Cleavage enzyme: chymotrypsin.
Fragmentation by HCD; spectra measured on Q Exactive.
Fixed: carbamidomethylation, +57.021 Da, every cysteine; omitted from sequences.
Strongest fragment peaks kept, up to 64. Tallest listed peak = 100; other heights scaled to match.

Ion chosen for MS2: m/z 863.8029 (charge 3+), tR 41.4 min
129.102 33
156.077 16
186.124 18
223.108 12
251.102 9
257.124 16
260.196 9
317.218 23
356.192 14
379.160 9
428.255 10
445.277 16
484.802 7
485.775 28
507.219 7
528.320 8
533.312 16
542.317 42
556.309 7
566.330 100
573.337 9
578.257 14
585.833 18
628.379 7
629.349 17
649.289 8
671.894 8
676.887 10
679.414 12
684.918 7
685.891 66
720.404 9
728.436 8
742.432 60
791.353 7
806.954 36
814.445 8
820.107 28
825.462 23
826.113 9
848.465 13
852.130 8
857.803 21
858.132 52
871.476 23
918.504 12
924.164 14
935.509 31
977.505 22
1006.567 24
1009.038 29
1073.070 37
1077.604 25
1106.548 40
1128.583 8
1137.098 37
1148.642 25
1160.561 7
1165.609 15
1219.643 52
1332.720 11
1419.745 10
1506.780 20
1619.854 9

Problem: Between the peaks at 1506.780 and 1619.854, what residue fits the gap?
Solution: The difference is 113.074, which corresponds to leucine or isoleucine (L/I), residue mass 113.084.

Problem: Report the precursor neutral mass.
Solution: M = (m/z − 1.00728) × 3 = 2588.387 Da.

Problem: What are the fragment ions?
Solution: 685.891 is b12²⁺ | 742.432 is b13²⁺ | 858.132 is p-NH3³⁺ | 542.317 is b9²⁺ | 1106.548 is y9 | 1137.098 is b19²⁺ | 1073.070 is b18²⁺ | 806.954 is b14²⁺ | 935.509 is b16²⁺ | 1009.038 is b17²⁺ | 485.775 is b8²⁺ | 871.476 is b15²⁺ | 825.462 is y21³⁺ | 317.218 is y3 | 977.505 is y8 | 857.803 is p-H2O³⁺ | 1506.780 is y13 | 585.833 is b10²⁺ | 186.124 is int. GK | 629.349 is b11²⁺ | 533.312 is b9-H2O²⁺ | 257.124 is int. QQ | 445.277 is y4 | 1165.609 is b20²⁺ | 848.465 is y7 | 1332.720 is y11 | 1419.745 is y12 | 676.887 is b12-H2O²⁺ | 428.255 is y4-NH3 | 260.196 is y2 | 573.337 is y5 | 1619.854 is y14 | 720.404 is y6 | 1128.583 is b19-NH3²⁺ | 556.309 is y5-NH3

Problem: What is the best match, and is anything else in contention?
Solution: DERKKNAKISSLLEEQFQQGKL (high, 99%)